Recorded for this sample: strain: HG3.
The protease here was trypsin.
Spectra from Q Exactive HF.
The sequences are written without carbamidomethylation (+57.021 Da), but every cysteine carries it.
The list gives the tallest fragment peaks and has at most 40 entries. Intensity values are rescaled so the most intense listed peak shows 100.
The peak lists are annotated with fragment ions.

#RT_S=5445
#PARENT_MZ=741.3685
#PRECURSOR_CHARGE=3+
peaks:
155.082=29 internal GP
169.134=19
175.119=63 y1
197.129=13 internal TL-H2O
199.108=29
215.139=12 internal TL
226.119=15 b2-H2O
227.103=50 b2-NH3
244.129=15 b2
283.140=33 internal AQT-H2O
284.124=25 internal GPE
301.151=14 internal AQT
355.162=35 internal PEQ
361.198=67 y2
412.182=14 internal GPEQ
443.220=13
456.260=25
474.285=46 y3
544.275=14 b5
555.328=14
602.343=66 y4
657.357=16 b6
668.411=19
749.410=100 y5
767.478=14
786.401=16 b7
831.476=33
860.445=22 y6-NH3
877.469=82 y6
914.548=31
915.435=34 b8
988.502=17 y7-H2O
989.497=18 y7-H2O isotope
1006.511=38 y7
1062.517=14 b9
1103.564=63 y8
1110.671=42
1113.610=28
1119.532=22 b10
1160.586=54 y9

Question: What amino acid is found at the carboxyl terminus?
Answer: Arginine (R).

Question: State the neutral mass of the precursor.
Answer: 2221.084 Da, calculated as (m/z − 1.00728) × 3.

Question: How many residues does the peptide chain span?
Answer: A total of 18 residues.

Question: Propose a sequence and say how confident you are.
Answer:
1. DKAQTLEEFGPEQFQLWR - firm, 99%
Another precursor seems to contribute: HGPIALIEPGQPVFVLVPSPR, charge 3, m/z 741.76; its peaks: y4 456.260, y5 555.328, y6 668.411, y7 767.478, b8 831.476, y8 914.548, y10 1110.671, b11 1113.610